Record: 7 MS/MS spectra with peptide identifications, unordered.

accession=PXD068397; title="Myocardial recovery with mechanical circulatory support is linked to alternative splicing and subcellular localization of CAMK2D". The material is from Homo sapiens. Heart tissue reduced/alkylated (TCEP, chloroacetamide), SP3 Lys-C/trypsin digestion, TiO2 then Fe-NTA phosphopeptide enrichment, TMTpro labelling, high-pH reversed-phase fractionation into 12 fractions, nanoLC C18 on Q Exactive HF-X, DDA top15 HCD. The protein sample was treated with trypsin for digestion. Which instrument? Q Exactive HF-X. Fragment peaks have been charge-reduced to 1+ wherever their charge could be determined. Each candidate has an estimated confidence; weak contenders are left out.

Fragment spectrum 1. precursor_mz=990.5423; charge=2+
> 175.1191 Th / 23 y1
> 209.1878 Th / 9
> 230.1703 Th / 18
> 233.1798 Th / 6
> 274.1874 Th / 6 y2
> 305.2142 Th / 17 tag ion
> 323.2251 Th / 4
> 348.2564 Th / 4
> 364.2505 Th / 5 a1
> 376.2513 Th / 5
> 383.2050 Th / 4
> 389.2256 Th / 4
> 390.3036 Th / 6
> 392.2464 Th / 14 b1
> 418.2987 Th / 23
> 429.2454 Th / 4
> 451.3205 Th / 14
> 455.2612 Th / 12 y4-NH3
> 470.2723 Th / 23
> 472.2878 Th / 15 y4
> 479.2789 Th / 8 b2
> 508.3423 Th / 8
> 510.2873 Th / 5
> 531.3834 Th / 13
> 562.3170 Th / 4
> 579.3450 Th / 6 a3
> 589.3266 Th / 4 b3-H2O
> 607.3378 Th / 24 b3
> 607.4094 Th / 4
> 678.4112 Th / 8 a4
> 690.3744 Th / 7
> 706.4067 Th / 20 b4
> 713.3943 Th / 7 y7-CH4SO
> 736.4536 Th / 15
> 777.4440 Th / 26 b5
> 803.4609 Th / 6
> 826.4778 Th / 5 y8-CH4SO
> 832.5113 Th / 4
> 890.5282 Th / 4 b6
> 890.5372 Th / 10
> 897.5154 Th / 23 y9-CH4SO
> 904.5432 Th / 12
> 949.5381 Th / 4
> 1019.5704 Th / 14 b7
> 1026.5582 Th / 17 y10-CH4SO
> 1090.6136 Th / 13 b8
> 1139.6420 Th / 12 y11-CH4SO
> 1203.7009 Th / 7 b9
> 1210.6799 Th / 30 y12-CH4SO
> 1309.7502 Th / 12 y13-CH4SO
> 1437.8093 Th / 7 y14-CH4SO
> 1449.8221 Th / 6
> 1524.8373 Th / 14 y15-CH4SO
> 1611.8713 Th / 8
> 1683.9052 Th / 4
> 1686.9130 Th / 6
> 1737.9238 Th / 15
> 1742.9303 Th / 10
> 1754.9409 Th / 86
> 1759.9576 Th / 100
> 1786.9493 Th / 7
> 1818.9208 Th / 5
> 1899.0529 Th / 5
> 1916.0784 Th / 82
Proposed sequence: (+304.21)-SSQVAIEALSAM(+15.99)PTVR
ID confidence: near certain
Lower-ranked matches: none
Chemical formula: C78[13C]7H147N21[15N]2O28S; Calculated monoisotopic mass: 1979.0682 Da; Source protein: Antigen peptide transporter 1 (TAP1, Q03518)

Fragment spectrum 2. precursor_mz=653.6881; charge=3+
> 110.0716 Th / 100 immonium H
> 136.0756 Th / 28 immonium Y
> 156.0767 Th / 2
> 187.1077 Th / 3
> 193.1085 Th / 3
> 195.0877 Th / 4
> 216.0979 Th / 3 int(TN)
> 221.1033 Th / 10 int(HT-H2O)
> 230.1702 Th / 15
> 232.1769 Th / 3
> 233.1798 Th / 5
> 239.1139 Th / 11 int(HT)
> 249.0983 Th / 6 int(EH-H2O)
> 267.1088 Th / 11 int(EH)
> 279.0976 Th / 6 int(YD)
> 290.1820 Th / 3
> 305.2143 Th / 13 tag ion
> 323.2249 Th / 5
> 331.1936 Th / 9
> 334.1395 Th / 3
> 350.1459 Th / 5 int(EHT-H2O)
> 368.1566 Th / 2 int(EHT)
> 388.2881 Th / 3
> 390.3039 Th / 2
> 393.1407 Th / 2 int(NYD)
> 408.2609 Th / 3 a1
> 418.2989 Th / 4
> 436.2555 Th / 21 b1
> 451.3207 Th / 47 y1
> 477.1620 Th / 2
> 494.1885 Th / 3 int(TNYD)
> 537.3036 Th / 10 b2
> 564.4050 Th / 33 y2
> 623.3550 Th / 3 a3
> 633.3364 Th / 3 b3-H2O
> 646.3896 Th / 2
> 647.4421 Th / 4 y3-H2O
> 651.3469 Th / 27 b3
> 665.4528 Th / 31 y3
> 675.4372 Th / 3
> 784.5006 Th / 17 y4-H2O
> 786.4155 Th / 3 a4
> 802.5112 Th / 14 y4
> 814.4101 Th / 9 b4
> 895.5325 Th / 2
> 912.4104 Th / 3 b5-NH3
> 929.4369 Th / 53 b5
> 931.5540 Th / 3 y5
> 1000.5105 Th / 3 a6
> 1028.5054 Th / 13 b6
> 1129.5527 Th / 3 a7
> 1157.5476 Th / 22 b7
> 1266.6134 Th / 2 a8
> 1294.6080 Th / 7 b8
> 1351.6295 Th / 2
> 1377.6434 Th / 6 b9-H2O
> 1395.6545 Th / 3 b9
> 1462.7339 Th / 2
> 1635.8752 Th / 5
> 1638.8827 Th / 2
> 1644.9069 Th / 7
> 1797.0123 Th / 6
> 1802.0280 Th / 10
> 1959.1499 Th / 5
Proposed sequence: (+304.21)-MTNYDVEHTIK(+304.21)
ID confidence: near certain
Lower-ranked matches: none
Chemical formula: C74[13C]14H141N17[15N]4O26S; Calculated monoisotopic mass: 1958.0428 Da; Source protein: Annexin A6 (ANXA6, P08133)

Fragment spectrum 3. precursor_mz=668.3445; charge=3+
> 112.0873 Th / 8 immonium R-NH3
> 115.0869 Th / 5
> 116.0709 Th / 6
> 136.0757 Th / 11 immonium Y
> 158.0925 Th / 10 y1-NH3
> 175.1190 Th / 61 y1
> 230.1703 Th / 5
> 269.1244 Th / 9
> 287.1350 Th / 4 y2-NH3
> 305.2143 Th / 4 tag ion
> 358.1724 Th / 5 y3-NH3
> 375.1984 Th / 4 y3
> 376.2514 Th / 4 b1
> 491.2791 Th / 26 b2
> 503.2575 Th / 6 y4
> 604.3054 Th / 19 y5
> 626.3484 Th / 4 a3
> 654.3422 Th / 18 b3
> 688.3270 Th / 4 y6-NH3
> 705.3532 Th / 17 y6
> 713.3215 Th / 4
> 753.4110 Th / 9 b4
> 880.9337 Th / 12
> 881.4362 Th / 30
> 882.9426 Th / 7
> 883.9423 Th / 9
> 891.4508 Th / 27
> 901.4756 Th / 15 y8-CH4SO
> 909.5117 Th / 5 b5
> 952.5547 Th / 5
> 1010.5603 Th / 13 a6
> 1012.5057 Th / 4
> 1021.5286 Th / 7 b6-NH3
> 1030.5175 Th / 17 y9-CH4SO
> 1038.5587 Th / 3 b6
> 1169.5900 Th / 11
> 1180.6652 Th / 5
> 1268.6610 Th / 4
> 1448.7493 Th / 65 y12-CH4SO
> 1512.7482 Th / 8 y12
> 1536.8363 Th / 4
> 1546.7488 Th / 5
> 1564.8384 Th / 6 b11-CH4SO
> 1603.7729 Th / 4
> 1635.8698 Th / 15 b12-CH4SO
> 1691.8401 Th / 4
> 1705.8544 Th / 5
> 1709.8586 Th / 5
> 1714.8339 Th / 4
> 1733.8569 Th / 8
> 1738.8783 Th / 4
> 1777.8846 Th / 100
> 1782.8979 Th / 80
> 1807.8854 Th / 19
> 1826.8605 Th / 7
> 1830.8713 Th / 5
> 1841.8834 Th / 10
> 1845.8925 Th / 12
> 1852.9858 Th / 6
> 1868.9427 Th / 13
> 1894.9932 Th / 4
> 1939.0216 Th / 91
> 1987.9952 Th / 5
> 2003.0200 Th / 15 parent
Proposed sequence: (+304.21)-ADYVREM(+15.99)LTTQAER
ID confidence: near certain
Lower-ranked matches: none
Chemical formula: C78[13C]7H140N22[15N]2O29S; Calculated monoisotopic mass: 2002.0114 Da; Source protein: Myosin regulatory light chain 2, ventricular/cardiac muscle isoform (MYL2, P10916)

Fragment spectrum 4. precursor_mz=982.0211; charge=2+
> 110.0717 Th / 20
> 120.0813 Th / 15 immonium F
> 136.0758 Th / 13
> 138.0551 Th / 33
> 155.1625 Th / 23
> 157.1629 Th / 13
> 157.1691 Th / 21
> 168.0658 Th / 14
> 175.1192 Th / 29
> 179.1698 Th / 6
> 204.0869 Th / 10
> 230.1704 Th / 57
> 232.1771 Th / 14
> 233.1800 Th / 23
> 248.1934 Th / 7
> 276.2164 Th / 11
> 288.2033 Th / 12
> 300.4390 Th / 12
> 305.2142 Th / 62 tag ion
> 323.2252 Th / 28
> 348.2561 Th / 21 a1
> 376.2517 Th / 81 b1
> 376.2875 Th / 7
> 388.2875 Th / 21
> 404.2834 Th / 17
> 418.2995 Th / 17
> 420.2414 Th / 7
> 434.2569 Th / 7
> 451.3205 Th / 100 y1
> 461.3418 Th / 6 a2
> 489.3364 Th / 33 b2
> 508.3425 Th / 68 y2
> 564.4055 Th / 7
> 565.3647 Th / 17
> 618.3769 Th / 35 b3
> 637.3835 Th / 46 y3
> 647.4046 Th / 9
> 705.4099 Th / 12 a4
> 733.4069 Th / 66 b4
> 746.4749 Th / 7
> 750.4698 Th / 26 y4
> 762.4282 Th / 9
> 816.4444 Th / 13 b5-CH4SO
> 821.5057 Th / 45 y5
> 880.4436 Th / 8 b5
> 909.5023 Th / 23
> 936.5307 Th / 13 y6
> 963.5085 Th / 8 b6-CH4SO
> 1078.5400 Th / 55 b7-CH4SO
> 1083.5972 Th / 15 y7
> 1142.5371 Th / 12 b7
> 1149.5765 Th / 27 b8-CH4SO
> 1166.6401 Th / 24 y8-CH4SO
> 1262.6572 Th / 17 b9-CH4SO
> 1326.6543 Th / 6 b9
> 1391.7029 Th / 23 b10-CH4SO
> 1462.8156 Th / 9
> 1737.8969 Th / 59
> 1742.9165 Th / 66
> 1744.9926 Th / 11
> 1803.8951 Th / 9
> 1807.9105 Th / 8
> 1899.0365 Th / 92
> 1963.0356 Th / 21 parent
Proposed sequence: (+304.21)-ALEDM(+15.99)FDALEGK(+304.21)
ID confidence: near certain
Lower-ranked matches: none
Chemical formula: C74[13C]14H141N15[15N]4O28S; Calculated monoisotopic mass: 1962.0265 Da; Source protein: Carnitine O-palmitoyltransferase 2, mitochondrial (CPT2, P23786)

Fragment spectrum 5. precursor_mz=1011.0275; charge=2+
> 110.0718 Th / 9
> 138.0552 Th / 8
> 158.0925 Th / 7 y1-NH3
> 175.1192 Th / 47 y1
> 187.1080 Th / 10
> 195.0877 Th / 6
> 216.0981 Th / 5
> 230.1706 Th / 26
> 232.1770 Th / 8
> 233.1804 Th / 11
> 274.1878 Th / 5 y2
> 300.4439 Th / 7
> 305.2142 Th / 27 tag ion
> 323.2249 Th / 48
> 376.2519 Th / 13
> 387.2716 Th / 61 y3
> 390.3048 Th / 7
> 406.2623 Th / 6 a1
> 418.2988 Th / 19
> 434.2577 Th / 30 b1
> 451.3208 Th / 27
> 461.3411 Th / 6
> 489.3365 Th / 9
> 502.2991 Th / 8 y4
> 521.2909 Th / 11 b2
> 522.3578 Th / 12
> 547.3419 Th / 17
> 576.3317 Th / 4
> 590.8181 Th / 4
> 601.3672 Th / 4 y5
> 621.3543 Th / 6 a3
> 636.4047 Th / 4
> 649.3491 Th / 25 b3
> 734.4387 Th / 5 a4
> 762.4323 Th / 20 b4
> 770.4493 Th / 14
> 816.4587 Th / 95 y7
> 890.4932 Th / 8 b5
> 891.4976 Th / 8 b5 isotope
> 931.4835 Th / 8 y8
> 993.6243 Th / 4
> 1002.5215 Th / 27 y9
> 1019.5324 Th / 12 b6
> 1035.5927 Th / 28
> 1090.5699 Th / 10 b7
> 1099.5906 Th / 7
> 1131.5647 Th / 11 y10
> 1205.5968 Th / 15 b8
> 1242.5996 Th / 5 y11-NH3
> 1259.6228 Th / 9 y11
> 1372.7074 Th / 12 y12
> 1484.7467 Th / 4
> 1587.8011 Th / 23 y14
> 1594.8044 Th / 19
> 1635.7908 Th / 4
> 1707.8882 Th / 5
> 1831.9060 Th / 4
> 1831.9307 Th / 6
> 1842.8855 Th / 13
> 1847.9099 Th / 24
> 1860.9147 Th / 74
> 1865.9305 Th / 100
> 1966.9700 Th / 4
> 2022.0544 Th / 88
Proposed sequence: (+304.21)-ESQLQEADSQVDLVR
ID confidence: near certain
Lower-ranked matches: none
Chemical formula: C78[13C]7H142N22[15N]2O32; Calculated monoisotopic mass: 2020.0398 Da; Source protein: Rho GTPase-activating protein 26 (ARHGAP26, Q9UNA1)

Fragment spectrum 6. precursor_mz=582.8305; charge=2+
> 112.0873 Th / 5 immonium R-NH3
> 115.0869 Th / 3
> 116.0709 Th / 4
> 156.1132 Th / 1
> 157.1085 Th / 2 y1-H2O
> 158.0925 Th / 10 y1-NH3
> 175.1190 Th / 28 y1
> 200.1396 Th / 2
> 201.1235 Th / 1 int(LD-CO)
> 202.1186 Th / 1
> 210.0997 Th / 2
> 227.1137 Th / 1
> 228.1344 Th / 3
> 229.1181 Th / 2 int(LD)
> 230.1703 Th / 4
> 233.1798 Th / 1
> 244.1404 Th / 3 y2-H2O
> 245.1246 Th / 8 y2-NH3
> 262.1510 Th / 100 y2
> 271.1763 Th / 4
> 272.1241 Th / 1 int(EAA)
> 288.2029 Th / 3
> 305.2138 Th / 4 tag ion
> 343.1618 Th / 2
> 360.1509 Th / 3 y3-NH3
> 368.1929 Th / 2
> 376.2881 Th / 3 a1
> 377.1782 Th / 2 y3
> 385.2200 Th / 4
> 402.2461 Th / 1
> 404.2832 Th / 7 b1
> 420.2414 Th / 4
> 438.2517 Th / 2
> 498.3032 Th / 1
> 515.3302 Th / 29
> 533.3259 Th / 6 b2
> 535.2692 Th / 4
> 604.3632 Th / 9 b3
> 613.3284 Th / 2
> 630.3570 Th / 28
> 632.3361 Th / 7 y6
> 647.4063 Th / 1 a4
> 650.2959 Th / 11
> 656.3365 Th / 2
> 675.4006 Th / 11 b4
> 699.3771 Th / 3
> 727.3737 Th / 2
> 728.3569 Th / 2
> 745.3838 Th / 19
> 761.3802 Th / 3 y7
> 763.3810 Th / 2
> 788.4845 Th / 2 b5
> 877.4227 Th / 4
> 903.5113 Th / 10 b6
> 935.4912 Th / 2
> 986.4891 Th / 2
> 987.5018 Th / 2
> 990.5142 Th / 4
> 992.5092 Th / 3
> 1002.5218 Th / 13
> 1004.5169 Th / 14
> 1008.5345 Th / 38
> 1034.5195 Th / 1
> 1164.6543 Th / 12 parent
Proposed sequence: (+304.21)-VEAALDSR
ID confidence: near certain
Lower-ranked matches: none
Chemical formula: C43[13C]7H86N12[15N]2O17; Calculated monoisotopic mass: 1163.6471 Da; Source protein: Small ribosomal subunit protein mS26 (MRPS26, Q9BYN8)

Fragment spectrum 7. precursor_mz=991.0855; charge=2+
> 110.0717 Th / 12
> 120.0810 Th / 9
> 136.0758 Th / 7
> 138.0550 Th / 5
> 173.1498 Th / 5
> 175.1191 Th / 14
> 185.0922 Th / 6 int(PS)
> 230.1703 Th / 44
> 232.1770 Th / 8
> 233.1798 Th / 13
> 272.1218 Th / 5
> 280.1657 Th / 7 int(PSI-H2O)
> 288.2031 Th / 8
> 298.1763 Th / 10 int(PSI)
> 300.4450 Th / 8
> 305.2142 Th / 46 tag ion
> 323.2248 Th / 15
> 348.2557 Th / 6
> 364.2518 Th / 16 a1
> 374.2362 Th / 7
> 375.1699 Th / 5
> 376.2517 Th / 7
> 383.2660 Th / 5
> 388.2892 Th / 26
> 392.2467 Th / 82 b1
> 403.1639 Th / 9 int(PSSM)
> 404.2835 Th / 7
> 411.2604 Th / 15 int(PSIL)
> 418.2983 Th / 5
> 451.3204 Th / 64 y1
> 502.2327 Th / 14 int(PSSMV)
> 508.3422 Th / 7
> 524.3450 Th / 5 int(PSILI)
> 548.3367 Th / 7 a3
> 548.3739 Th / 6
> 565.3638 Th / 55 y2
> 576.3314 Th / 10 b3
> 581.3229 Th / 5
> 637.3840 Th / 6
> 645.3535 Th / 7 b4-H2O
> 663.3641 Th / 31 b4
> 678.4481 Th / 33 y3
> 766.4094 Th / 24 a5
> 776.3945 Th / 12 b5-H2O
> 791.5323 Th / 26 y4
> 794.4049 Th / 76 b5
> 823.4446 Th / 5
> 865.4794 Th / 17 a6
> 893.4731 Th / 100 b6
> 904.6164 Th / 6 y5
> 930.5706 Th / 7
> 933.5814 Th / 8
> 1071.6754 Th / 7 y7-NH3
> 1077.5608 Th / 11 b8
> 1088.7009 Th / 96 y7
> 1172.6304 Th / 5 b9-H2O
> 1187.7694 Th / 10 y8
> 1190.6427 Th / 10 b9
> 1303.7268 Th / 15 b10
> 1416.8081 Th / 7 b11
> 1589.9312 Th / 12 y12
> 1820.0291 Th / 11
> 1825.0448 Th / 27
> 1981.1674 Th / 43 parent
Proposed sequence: (+304.21)-SPSSMVPSILINK(+304.21)
ID confidence: near certain
Lower-ranked matches: none
Chemical formula: C76[13C]14H155N17[15N]4O25S; Calculated monoisotopic mass: 1980.1575 Da; Source protein: Glutathione hydrolase 5 proenzyme (GGT5, P36269)